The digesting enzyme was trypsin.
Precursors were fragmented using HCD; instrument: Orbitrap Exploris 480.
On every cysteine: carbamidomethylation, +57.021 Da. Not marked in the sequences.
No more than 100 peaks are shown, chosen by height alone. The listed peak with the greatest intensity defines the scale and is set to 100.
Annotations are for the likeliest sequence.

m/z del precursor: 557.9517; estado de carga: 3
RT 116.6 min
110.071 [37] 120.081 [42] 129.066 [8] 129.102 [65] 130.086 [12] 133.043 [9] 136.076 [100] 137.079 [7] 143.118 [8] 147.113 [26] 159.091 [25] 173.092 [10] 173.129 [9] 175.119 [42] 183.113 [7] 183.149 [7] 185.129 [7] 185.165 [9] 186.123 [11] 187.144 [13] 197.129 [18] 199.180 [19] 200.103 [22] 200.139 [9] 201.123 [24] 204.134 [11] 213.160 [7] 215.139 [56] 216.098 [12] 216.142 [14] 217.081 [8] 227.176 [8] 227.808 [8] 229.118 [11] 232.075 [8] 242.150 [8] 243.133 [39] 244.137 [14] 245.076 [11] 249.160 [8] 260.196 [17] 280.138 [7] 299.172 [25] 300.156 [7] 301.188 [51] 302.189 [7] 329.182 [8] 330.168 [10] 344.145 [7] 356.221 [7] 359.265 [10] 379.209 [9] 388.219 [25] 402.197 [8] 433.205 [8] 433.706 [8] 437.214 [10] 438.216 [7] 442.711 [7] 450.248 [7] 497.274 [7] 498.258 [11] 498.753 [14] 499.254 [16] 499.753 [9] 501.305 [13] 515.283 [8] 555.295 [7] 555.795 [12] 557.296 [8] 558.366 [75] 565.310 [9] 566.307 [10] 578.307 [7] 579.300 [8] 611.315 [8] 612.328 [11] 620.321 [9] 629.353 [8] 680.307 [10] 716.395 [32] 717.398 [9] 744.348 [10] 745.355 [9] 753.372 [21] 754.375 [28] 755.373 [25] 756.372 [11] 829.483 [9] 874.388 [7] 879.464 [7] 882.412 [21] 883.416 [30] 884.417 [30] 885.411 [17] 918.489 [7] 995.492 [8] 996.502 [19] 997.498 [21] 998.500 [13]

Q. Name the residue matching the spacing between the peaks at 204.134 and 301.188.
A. Observed difference: 97.054. Matching residue: proline (P). Residue mass: 97.053.

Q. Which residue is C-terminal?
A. Lysine (K)

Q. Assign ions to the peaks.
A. 147.113 is y1, 204.134 is y2, 301.188 is y3, 388.219 is y4, 501.305 is y5, 629.353 is y6, 716.395 is y7, 829.483 is y8, 578.307 is y10^2+, 232.075 is b2, 680.307 is b6, 129.102 is y1-H2O, 130.086 is y1-NH3, 186.123 is y2-H2O, 242.150 is y5-H2O^2+, 612.328 is y6-NH3, 329.182 is int(LSQ), 133.043 is imm C(cam), 136.076 is imm Y, 137.079 is imm Y isotope, 302.189 is y3 isotope, 717.398 is y7 isotope

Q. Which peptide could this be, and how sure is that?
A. ACTALYYLSQLSPGK, 99%
Probable co-eluting peptide: DGKTLNDELEIIEGMKFDR (4+, m/z 556.53): 175.119 is y1, 402.197 is b4, 437.214 is y3, 515.283 is b5, 565.310 is y4, 744.348 is b7, 753.372 is y6, 882.412 is y7, 995.492 is y8